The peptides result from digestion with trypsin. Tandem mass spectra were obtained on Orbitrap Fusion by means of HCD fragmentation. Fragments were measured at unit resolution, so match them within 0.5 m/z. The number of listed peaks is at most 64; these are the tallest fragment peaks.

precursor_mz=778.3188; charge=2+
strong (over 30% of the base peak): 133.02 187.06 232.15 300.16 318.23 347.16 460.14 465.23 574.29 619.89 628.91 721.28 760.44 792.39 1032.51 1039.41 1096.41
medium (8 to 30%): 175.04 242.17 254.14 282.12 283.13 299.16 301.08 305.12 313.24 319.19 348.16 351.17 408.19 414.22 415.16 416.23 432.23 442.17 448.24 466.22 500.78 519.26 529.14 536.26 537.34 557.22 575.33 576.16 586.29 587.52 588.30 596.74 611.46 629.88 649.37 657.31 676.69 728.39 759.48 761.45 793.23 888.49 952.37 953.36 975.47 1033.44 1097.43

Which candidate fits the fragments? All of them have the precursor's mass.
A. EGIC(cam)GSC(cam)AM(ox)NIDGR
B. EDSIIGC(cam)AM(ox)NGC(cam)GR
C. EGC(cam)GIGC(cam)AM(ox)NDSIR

A, EGIC(cam)GSC(cam)AM(ox)NIDGR. Matched b and y ion counts: 13 for A, 2 for B and 6 for C.

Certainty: high
Fragment ions: y1 175.04; y2 232.15; y3 347.16; y5 574.29; y6 721.28; y7 792.39; y8 952.37; y9 1039.41; y10 1096.41; y11++ 628.91; b2 187.06; b3 300.16; b4 460.14; y5-NH3 557.22; b3-H2O 282.12; b4-H2O 442.17; b6-H2O 586.29; a4 432.23; y5 13C 575.33; y7 13C 793.23; y8 13C 953.36; y10 13C 1097.43